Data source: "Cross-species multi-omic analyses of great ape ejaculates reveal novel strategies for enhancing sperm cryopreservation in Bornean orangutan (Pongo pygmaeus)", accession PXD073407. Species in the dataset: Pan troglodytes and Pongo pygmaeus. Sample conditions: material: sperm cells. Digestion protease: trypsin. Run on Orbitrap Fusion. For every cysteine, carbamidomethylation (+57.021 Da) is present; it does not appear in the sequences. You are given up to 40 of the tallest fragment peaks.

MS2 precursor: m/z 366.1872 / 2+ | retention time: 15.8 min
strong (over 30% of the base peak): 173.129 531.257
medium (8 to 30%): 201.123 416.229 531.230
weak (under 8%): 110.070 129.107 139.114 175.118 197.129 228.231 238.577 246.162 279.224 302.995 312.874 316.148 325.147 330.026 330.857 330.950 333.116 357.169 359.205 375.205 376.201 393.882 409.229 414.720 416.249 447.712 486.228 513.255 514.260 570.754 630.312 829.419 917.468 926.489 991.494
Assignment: TVDGPSR
Chance of being right: 99%
Mods: none | Explained intensity: 71% | Bond coverage: 5 of 6 | Stretches of unproven order: P5-S6
Marked peaks: 175.118 (y1); 359.205 (y3); 416.229 (y4); 531.257 (y5); 630.312 (y6); 201.123 (b2); 316.148 (b3); 173.129 (a2)